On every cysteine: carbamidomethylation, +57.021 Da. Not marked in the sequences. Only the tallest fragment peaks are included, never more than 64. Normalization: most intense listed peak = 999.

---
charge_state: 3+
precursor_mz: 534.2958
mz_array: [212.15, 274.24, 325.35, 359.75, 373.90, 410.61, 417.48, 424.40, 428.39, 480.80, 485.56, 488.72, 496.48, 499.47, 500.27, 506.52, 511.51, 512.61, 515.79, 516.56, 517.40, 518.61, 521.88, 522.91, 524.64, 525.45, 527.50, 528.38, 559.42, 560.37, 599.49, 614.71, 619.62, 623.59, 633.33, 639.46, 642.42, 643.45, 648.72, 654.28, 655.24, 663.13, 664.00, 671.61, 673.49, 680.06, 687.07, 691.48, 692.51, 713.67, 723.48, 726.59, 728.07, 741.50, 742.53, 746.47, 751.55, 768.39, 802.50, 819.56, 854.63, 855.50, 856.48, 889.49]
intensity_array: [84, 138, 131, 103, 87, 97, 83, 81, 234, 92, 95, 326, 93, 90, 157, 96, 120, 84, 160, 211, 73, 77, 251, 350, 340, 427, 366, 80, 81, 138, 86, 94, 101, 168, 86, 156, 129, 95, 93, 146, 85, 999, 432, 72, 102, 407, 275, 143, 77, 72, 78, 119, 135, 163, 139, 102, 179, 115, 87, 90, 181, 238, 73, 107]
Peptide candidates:
1. NKIENLSEIHYLK: confident, 99%
Mods: none
Elemental formula: C72H117N19O22
Calculated monoisotopic mass: 1599.8621 Da
Precursor mass error: +2.2 ppm
Intensity explained: 12%
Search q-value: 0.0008
Species: Magallana gigas
Neutral mass: 1599.866 Da
Fragment ions:
y4: 560.37
b5: 599.49
y10++: 623.59
y5: 673.49
y11++: 680.06
b12++: 728.07
y6: 802.50
y7: 889.49

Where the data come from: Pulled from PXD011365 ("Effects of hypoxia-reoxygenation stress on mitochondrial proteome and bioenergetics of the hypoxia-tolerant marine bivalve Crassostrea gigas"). Source organism: Magallana gigas. Experimental condition: material: gill mitochondria; extract: phosphoprotein-enriched mitochondrial proteins. Peptides were generated by digestion with trypsin. Fragments were measured at unit resolution, so match them within 0.5 m/z.